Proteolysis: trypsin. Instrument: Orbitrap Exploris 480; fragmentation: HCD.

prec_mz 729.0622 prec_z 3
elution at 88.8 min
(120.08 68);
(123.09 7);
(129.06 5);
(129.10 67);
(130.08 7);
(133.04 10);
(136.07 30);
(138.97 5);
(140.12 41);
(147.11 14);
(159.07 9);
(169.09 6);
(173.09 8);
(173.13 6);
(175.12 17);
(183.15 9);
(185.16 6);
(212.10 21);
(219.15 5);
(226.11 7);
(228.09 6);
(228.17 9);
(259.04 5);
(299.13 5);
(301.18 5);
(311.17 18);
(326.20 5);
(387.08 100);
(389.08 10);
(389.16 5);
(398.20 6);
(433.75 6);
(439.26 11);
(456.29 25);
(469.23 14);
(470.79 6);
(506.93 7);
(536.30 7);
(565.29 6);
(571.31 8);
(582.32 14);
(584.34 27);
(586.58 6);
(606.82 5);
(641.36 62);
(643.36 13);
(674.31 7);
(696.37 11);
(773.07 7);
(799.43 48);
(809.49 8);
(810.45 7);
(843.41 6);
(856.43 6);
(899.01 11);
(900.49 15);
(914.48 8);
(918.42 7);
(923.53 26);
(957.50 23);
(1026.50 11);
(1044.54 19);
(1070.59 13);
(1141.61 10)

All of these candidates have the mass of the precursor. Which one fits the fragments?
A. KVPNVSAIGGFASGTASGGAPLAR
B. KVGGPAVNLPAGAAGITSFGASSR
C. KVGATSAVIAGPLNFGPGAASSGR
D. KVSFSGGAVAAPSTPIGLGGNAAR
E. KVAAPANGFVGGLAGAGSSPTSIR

A, namely KVPNVSAIGGFASGTASGGAPLAR.

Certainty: firm, 99%
Explained peaks: {"imm F": 120.08, "internal-GA": 129.06, "internal-SA": 159.07, "internal-AP": 169.09, "internal-TA": 173.09, "y1": 175.12, "internal-PN": 212.10, "internal-GAP": 226.11, "b2": 228.17, "internal-VPN": 311.17, "b9^2+": 433.75, "b4": 439.26, "y4": 456.29, "internal-PNVSA": 469.23, "b12^2+": 571.31, "internal-PNVSAI": 582.32, "y6": 584.34, "y7": 641.36, "y9": 799.43, "b8": 809.49, "b20-H2O^2+": 856.43, "y10": 900.49, "b10": 923.53, "y11": 957.50, "y12": 1044.54, "b11": 1070.59, "b12": 1141.61}